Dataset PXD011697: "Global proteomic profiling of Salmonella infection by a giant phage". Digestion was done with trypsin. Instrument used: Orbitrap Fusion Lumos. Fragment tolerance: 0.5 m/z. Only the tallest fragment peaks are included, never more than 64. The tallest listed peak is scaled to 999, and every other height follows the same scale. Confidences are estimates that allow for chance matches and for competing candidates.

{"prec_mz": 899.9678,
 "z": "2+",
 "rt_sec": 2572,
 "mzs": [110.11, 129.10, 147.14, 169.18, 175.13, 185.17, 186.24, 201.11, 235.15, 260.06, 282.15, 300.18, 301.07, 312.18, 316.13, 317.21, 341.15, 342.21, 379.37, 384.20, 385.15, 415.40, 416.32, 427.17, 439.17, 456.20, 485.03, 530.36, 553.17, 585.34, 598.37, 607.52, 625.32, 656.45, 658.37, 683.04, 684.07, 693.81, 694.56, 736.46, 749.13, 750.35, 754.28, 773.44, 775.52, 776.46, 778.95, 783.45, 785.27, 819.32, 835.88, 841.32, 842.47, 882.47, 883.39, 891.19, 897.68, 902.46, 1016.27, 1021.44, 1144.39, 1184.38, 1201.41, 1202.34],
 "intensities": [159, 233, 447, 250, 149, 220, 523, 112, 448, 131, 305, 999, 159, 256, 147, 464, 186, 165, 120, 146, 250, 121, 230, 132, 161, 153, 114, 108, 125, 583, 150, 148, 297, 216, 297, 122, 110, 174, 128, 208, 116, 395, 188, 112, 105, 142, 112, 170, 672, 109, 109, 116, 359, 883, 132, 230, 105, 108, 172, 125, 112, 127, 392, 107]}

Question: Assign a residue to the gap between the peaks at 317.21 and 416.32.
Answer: Delta = 99.11; match: valine (V) (residue mass 99.07).

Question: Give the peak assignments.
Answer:
y1: 147.14
y3: 317.21
y4: 416.32
y5: 530.36
y6: 658.37
y7: 773.44
y8: 902.46
y11: 1201.41
y13++: 750.35
b2: 185.17
b3: 300.18
b5: 598.37
b7: 783.45
y1-H2O: 129.10
b3-H2O: 282.15
p-H2O++: 891.19
y11 isotope: 1202.34

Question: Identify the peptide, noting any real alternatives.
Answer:
#1 IADLK(+57.02)GQNEDQNVGIK: 90%